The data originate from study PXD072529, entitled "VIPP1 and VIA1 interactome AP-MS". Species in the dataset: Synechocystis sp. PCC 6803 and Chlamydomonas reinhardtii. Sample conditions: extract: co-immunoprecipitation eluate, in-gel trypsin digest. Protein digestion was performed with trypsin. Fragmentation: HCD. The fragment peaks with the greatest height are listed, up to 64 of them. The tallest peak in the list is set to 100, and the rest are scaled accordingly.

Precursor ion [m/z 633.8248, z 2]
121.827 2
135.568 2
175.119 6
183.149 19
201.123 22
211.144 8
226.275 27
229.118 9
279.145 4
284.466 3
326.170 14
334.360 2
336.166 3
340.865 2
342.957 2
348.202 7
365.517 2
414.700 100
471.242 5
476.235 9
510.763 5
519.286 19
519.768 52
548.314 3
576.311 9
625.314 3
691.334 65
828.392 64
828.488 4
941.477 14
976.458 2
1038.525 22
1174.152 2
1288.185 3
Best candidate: DLPIHGDGTSVR (prob. 99%)
Molecular formula: C53H87N17O19; Calculated monoisotopic mass: 1265.6364 Da; Mass error: -1.1 ppm; Share of listed intensity explained: 86%; Protein match: NAD(P)-binding domain-containing protein (CHLRE_02g083800v5, A0A2K3E0N9); Residues whose order the peaks leave open: D1-L2, G6-D7, G8-V11
Identified fragments: 175.119 (y1), 519.286 (y5), 691.334 (y7), 828.392 (y8), 414.700 (y8^2+), 941.477 (y9), 471.242 (y9^2+), 1038.525 (y10), 519.768 (y10^2+), 229.118 (b2), 326.170 (b3), 576.311 (b5), 510.763 (y10-18^2+), 201.123 (a2), 548.314 (a5), 625.314 (precursor-17^2+), 183.149 (LP-28 internal), 211.144 (LP internal), 348.202 (PIH internal)